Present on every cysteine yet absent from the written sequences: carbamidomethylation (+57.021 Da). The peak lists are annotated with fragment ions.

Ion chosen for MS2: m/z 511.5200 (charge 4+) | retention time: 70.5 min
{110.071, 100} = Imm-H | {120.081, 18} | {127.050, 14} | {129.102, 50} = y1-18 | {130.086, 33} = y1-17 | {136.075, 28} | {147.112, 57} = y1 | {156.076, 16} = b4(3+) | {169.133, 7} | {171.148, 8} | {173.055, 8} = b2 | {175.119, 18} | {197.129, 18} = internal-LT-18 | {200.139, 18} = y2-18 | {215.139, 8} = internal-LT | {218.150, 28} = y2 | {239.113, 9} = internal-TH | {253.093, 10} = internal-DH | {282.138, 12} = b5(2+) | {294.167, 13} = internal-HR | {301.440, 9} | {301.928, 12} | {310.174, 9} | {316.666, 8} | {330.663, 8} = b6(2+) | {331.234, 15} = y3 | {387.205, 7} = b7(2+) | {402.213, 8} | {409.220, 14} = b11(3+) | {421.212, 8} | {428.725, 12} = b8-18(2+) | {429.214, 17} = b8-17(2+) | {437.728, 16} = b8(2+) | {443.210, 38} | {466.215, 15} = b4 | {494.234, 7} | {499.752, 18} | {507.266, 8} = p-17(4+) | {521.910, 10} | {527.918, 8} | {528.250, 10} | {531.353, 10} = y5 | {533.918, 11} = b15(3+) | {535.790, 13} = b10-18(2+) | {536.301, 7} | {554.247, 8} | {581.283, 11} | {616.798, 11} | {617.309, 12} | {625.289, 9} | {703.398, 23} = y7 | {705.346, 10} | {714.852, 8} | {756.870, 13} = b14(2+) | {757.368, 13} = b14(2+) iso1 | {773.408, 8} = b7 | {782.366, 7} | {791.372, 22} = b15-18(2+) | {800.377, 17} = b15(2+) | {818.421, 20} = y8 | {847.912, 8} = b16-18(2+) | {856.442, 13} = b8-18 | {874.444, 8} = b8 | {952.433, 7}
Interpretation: GDHRPPLTITHN[Deamidated]GDSLLAK
Estimated confidence: secure
Modifications: deamidation on N12
Precursor mass error: -1.8 ppm
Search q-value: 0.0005
Order not shown by the fragments: G1-D2, H3-R4, I9-H11, G13-D14

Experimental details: Species sampled: Sus scrofa domesticus. Protease used: trypsin. MS/MS on Q Exactive HF, fragmentation by HCD.